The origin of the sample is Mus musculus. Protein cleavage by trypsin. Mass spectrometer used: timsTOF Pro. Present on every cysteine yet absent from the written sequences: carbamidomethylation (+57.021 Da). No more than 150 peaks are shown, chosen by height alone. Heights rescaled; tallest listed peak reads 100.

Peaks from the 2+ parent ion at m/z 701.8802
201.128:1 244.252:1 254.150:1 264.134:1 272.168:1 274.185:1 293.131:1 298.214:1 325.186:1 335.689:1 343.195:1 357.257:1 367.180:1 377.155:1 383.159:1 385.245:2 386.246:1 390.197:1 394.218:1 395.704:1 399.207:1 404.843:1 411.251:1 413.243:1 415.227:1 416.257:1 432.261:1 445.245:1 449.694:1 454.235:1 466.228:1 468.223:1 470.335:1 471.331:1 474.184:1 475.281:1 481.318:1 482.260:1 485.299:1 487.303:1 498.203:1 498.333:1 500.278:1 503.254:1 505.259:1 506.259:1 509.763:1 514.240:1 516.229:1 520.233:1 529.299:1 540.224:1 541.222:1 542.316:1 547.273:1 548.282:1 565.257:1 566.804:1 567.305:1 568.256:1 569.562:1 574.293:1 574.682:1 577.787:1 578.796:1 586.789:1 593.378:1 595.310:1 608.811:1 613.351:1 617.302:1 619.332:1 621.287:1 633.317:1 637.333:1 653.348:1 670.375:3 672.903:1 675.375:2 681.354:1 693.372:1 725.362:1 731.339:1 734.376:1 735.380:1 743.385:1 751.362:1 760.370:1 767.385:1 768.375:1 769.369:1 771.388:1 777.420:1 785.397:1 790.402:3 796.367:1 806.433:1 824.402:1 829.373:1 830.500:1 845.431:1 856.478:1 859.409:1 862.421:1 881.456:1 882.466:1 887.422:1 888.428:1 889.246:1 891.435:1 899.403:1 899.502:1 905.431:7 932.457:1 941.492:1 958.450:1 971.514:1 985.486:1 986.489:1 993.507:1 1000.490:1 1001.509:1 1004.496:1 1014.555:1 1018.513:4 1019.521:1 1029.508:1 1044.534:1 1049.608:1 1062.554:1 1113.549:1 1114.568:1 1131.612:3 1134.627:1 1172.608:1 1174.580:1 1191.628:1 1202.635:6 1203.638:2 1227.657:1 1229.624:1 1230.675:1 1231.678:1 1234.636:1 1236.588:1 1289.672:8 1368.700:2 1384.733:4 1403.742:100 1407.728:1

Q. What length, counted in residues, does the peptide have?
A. It has 12 residues.

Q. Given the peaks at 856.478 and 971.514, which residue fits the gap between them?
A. Observed 115.036, residue mass 115.027, matched to aspartate (D).

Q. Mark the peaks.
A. y3 +KER at 432.26, y4 +D at 547.27, y5 +K at 675.38, y6 +D at 790.40, y6^2 at 395.70, y7 +D at 905.43, y8 +L at 1018.51, y8^2 at 509.76, y9 +L at 1131.61, y10 +A at 1202.64, y11 +S at 1289.67, b4 at 385.25, b5 +L at 498.33, b6 +D at 613.35, b8 +DK at 856.48, b9 +D at 971.51, y3-NH3 at 415.23, y7-H2O at 887.42, y8-H2O at 1000.49, y9-NH3 at 1114.57, b3-H2O at 254.15, a5 at 470.34, prec-NH3^2 at 693.37, int(ALL) at 298.21, int(DDKD) at 474.18, b4 13C at 386.25, y8 13C at 1019.52, y10 13C at 1203.64

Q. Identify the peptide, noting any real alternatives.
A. ISALLDDKDKER
Estimated confidence: firm
Runners-up: none found
Further peaks fit a co-eluting peptide: LTQYIDGQGRPR [z=2] - b3 at 343.20, b4 at 506.26, y6 at 670.38, b6 at 734.38, y7 at 785.40, b11 at 1229.62